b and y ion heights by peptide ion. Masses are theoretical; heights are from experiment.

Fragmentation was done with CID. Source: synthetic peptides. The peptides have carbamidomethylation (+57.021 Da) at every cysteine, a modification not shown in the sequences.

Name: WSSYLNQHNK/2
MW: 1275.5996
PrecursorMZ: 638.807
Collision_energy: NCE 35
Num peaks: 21
261.156 19 y2
274.119 16 b2
320.662 5 y5++
361.151 2 b3
377.204 8 y6++
398.215 19 y3
458.735 7 y7++
502.251 100 y8++
508.733 7 b8++
524.214 5 b4
526.273 12 y4
545.767 49 y9++
565.754 7 b9++
751.341 2 b6
753.400 50 y6
879.400 6 b7
916.464 35 y7
1003.496 68 y8
1016.458 25 b8
1090.528 16 y9
1130.501 12 b9

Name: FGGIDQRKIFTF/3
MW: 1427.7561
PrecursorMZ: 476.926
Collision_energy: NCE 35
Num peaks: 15
166.086 3 y1
205.097 5 b2
262.119 3 b3
267.134 1 y2
375.203 1 b4
387.698 2 b7++
470.274 56 y7++
490.230 13 b5
508.288 2 b9++
527.788 5 y8++
581.822 2 b10++
584.330 3 y9++
612.840 38 y10++
632.346 7 b11++
641.351 100 y11++

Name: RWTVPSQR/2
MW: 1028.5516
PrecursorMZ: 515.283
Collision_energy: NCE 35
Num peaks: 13
175.119 32 y1
303.178 5 y2
343.188 5 b2
428.227 5 b7++
444.235 14 b3
487.262 41 y4
543.304 100 b4
586.331 14 y5
640.357 3 b5
687.378 41 y6
727.389 22 b6
855.447 65 b7
873.458 100 y7

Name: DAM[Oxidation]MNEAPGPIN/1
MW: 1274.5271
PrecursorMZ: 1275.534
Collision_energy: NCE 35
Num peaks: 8
497.272 100 y5
568.309 22 y6
779.270 16 b7
811.394 1 y8
933.344 5 b9
942.435 1 y9
1089.470 4 y10
1143.481 59 b11

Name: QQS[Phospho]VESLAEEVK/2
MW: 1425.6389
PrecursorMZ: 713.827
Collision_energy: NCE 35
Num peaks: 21
246.181 9 y2
257.124 4 b2
375.224 11 y3
424.123 4 b3
452.735 2 y8++
504.266 32 y4
523.191 1 b4
575.304 64 y5
585.768 6 y10++
649.797 6 y11++
652.234 8 b5
688.388 28 y6
775.420 61 y7
852.350 2 b7
904.462 100 y8
923.387 2 b8
1003.531 11 y9
1052.430 2 b9
1170.529 13 y10
1181.472 2 b10
1280.541 2 b11

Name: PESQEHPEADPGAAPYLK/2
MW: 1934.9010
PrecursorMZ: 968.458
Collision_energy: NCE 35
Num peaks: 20
520.313 14 y4
571.236 3 b5
591.350 3 y5
662.387 1 y6
708.295 26 b6
816.461 100 y8
838.863 3 b16++
855.410 12 y16++
895.405 3 b17++
931.488 3 y9
934.390 3 b8
1002.525 2 y10
1005.427 4 b9
1120.454 86 b10
1131.568 1 y11
1228.621 31 y12
1345.566 6 b13
1365.680 6 y13
1416.603 17 b14
1494.722 1 y14

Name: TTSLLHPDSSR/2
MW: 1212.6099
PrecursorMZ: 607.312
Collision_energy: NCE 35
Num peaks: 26
175.119 2 y1
203.103 2 b2
262.151 6 y2
327.184 5 b6++
349.183 21 y3
349.664 6 y6++
403.219 5 b4
406.206 2 y7++
433.224 1 b8++
462.749 8 y8++
464.210 5 y4
476.740 4 b9++
506.265 34 y9++
516.303 9 b5
520.256 2 b10++
556.788 6 y10++
561.263 100 y5
653.362 35 b6
698.322 74 y6
750.414 1 b7
811.406 30 y7
865.441 14 b8
924.490 4 y8
952.473 1 b9
1011.522 8 y9
1039.505 2 b10

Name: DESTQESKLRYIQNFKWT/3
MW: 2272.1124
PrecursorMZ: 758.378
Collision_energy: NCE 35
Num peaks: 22
245.077 2 b2
306.145 7 y2
434.240 2 y3
561.215 1 b5
587.789 4 b10++
628.333 3 y9++
684.875 2 y10++
690.258 4 b6
695.351 3 y5
725.862 5 b12++
789.892 6 b13++
792.438 6 y12++
823.410 2 y6
846.913 9 b14++
856.960 5 y13++
920.989 23 y14++
971.513 7 y15++
984.495 100 b16++
1015.029 17 y16++
1018.469 2 b9
1077.534 4 b17++
1450.717 1 b12

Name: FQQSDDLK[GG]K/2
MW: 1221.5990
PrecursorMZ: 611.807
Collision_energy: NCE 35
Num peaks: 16
276.134 50 b2
389.251 16 y2
404.193 14 b3
474.243 10 y7++
491.225 5 b4
502.335 25 y3
538.273 5 y8++
538.754 5 b8++
617.362 6 y4
721.279 13 b6
732.389 21 y5
819.421 63 y6
834.363 4 b7
947.479 100 y7
1075.538 1 y8
1076.501 23 b8

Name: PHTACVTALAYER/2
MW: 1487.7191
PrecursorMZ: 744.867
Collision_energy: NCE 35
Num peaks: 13
235.119 100 b2
467.225 23 y3
538.262 23 y4
567.234 8 b5
651.346 15 y5
666.303 15 b6
722.383 31 y6
823.431 31 y7
922.499 15 y8
951.472 8 b9
1082.530 23 y9
1153.567 23 y10
1254.615 31 y11